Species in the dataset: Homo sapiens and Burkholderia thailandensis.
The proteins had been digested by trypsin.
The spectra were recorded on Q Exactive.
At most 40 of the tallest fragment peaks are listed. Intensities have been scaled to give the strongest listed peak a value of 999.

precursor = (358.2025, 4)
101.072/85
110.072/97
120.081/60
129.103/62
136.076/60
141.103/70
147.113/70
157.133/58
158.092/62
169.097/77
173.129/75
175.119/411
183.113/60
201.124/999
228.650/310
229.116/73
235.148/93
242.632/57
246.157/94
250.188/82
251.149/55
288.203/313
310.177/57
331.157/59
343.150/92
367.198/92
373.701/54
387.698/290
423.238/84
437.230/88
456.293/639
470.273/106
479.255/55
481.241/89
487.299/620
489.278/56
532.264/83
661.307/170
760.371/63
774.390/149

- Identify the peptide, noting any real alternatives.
  ISGHHLEVTPAIR (confidence 98%)

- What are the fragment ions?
  * 201.124 = b2
* 456.293 = y4
* 175.119 = y1
* 288.203 = y2
* 228.650 = y4^2+
* 387.698 = b7^2+
* 774.390 = b7
* 110.072 = imm. H
* 437.230 = b8^2+
* 532.264 = b5
* 169.097 = internal PA
* 173.129 = a2
* 229.116 = internal EV
* 141.103 = internal PA-CO
* 158.092 = y1-NH3
* 183.113 = b2-H2O
* 251.149 = internal HL